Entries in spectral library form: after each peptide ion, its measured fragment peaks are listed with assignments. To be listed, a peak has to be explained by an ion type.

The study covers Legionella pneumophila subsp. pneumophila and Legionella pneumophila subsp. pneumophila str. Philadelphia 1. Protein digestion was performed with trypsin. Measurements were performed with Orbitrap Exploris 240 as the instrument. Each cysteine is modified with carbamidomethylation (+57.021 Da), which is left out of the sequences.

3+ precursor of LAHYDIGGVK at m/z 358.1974
BEGIN PEAKS
751.393 ... 299 = y7
600.277 ... 425 = b5
487.195 ... 339 = internal AHYD
444.733 ... 299 = y8^2
416.156 ... 205 = internal HYD
360.223 ... 828 = y4
342.211 ... 249 = y4-H2O
322.187 ... 888 = b3
303.203 ... 226 = y3
246.181 ... 444 = y2
234.125 ... 155 = b4-H2O^2
157.134 ... 183 = a2
147.113 ... 1000 = y1
136.076 ... 509 = imm Y
130.086 ... 614 = y1-NH3
129.102 ... 807 = y1-H2O
END PEAKS
Assignment confidence: 99%

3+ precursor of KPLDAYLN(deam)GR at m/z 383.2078
BEGIN PEAKS
688.365 ... 234 = b6
670.362 ... 19 = b6-H2O
660.367 ... 33 = a6
623.314 ... 35 = y5
560.269 ... 31 = internal PLDAY
525.302 ... 396 = b5
507.294 ... 35 = b5-H2O
497.310 ... 20 = a5
460.251 ... 318 = y4
454.265 ... 93 = b4
443.221 ... 23 = y4-NH3
437.243 ... 15 = b4-NH3
397.207 ... 122 = internal PLDA
347.167 ... 613 = y3
339.240 ... 53 = b3
330.141 ... 41 = y3-NH3
326.170 ... 110 = internal PLD
321.228 ... 17 = b3-H2O
232.140 ... 581 = y2
230.630 ... 29 = y4^2
229.118 ... 24 = internal LD
226.156 ... 45 = b2
215.113 ... 75 = y2-NH3
211.144 ... 22 = internal PL
201.123 ... 21 = internal LD-CO
183.149 ... 29 = internal PL-CO
175.119 ... 102 = y1
158.092 ... 94 = y1-NH3
136.076 ... 1000 = imm Y
END PEAKS
Assignment confidence: 99%